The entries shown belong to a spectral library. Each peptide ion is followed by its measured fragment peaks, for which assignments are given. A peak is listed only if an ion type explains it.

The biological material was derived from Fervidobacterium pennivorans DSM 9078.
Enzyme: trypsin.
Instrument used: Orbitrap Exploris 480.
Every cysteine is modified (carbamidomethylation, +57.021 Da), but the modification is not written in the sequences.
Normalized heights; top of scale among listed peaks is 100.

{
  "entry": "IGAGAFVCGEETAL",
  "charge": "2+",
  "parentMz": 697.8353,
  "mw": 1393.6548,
  "peakList": {"120.081": [100.00, "imm F"],"132.102": [23.30, "y1+"],"133.043": [5.21, "imm C(cam)"],"171.113": [9.49, "b2+"],"200.104": [3.97, "int(AGA)"],"203.139": [17.94, "y2+"],"257.125": [8.98, "int(GAGA)"],"342.211": [3.86, "a5+"],"347.101": [8.95, "int(CGE)"],"370.206": [3.74, "b5+"],"476.145": [5.86, "int(CGEE)"],"489.280": [6.77, "a6+"],"517.278": [5.44, "b6+"],"616.346": [10.92, "b7+"],"758.362": [5.51, "b8-H2O+"],"776.370": [4.93, "b8+"],"962.449": [8.07, "b10+"],"1174.523": [5.60, "b12-H2O+"]}
}
Confidence in the match: 99%

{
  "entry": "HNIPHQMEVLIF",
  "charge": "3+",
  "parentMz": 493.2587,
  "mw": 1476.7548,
  "peakList": {"120.081": [100.00, "imm F"],"166.086": [57.13, "y1+"],"252.109": [9.97, "b2+"],"279.170": [6.04, "y2+"],"300.155": [4.27, "b5++"],"347.182": [4.16, "b3-H2O+"],"364.185": [39.18, "b6++"],"389.146": [4.52, "int(QME)"],"429.706": [18.61, "b7++"],"485.716": [3.95, "b8-NH3++"],"535.248": [3.43, "b9-NH3++"],"543.759": [29.40, "b9++"],"599.304": [12.59, "b5+"],"623.262": [4.56, "int(PHQME)"],"722.327": [5.42, "int(PHQMEV)"],"727.363": [4.50, "b6+"],"987.453": [7.90, "b8+"],"1086.511": [7.57, "b9+"]}
}
Confidence in the match: 99%